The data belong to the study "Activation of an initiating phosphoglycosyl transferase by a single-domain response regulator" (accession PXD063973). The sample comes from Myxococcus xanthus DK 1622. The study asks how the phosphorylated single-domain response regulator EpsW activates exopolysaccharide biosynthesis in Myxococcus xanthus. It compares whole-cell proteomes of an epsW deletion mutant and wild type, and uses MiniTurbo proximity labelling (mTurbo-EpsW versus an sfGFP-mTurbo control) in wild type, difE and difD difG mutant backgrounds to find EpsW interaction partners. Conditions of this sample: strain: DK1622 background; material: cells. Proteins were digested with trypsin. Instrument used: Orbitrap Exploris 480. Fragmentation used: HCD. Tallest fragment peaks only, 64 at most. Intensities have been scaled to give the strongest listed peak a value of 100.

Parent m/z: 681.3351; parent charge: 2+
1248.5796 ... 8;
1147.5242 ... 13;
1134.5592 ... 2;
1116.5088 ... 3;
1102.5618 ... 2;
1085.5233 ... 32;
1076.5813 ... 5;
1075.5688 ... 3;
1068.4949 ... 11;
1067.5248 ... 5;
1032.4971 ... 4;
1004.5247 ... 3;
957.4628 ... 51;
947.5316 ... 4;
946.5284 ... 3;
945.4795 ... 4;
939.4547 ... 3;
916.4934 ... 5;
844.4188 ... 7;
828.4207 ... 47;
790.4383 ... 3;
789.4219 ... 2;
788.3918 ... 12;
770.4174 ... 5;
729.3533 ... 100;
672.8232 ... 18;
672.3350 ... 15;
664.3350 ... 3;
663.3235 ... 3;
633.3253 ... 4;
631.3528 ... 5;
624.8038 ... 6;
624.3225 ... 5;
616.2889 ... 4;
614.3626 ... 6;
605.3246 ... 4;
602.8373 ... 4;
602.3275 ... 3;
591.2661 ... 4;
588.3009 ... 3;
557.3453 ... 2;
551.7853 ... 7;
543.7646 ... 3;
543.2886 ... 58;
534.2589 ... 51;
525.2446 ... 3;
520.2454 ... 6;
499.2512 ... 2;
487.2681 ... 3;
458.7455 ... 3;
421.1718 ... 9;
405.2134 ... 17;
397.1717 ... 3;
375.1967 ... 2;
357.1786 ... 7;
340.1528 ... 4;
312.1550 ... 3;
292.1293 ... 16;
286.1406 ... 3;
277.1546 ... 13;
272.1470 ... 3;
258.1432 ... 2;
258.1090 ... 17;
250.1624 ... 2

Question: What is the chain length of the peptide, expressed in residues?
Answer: Residues: 12.

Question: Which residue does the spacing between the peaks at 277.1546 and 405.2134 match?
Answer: A difference of 128.0588 is observed; it matches glutamine (Q), residue mass 128.0586.

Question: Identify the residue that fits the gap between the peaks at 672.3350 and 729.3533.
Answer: The spacing of 57.0183 matches glycine (G), whose residue mass is 57.0215.

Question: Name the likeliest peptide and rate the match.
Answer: {"IYQEVGEPAEAR": "99%"}

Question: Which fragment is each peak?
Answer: 375.1967 -> y3 +EAR; 543.2886 -> y5 +PA; 672.3350 -> y6 +E; 729.3533 -> y7 +G; 828.4207 -> y8 +V; 957.4628 -> y9 +E; 1085.5233 -> y10 +Q; 1248.5796 -> y11 +Y; 277.1546 -> b2 +IY; 405.2134 -> b3 +Q; 534.2589 -> b4 +E; 633.3253 -> b5 +V; 939.4547 -> y9-H2O; 1068.4949 -> y10-NH3; 672.8232 -> precursor-NH3++; 258.1090 -> internal QE; 286.1406 -> internal EVG; 292.1293 -> internal YQ; 357.1786 -> internal QEV; 421.1718 -> internal YQE
Further peaks fit a co-eluting peptide: ITDSTDDGPALTR/2 at m/z 681.33, with 614.3626 -> y6; 844.4188 -> y8; 1032.4971 -> y10; 1147.5242 -> y11